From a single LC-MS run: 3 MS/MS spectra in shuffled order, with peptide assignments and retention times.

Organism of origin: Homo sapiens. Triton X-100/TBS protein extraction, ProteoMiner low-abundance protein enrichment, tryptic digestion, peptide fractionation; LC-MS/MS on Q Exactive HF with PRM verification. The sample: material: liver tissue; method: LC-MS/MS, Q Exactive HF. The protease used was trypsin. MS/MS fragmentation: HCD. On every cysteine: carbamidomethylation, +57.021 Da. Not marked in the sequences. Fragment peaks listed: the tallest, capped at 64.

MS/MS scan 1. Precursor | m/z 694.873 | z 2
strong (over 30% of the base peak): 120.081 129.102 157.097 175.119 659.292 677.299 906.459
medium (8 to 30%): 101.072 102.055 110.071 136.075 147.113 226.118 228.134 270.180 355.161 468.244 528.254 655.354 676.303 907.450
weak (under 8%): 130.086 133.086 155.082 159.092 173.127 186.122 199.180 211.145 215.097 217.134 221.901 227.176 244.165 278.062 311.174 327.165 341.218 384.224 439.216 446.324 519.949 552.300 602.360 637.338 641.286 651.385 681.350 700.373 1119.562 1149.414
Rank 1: (carb)-ILNVPQELYEK (99%)
Annotation:
147.113 y1
439.216 y3
552.300 y4
681.350 y5
906.459 y7
1119.562 y9
157.097 b1
270.180 b2
384.224 b3
130.086 y1-NH3
129.102 a1
311.174 int(NVP)
355.161 int(PQE)
468.244 int(PQEL)
101.072 immonium Q
102.055 immonium E
136.075 immonium Y
Eluted at 89.4 min

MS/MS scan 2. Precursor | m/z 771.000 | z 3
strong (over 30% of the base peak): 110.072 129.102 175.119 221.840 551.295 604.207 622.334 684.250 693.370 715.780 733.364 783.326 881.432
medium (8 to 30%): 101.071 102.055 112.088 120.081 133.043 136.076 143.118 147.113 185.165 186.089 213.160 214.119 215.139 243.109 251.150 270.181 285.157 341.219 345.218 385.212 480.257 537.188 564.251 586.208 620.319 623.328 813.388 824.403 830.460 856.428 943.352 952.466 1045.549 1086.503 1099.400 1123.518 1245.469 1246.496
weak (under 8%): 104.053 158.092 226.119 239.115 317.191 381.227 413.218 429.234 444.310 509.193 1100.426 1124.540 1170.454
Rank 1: (pyro)-QGCAHFVCSSAGNAGMAAAYAAR (99%)
Annotation:
175.119 y1
317.191 y3
480.257 y4
551.295 y5
622.334 y6
693.370 y7
824.403 y8
881.432 y9
952.466 y10
1123.518 y12
537.188 b5
684.250 b6
783.326 b7
943.352 b8
1245.469 b12
715.780 b14++
158.092 y1-NH3
1099.400 b10-H2O
1170.454 b11-H2O
586.208 b11-NH3++
509.193 a5
186.089 int(NA)
214.119 int(AAA)
243.109 int(AGN)
101.071 immonium Q
104.053 immonium M
110.072 immonium H
112.088 immonium R-NH3
120.081 immonium F
133.043 immonium C(cam)
136.076 immonium Y
Eluted at 53.9 min

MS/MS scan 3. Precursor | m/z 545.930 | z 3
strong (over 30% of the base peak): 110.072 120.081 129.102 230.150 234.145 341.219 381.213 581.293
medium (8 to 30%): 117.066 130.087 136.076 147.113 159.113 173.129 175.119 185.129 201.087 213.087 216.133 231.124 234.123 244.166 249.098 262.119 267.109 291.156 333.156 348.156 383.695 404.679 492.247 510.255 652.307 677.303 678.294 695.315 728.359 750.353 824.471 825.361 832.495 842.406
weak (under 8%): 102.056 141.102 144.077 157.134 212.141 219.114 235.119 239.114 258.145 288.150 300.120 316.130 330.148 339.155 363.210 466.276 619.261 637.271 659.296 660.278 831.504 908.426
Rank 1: (carb)-KHPDSSVNFAEFSK (99%)
Annotation:
147.113 y1
234.145 y2
381.213 y3
510.255 y4
581.293 y5
728.359 y6
842.406 y7
695.315 b6
348.156 b6++
908.426 b8
129.102 y1-H2O
130.087 y1-NH3
216.133 y2-H2O
492.247 y4-H2O
291.156 b2-H2O
677.303 b6-H2O
678.294 b6-NH3
339.155 b6-H2O++
201.087 int(AE)
213.087 int(PD)
219.114 int(FA)
234.123 int(NF-CO)
235.119 int(HP)
262.119 int(NF)
300.120 int(PDS)
333.156 int(NFA)
102.056 immonium E
110.072 immonium H
120.081 immonium F
Eluted at 44.8 min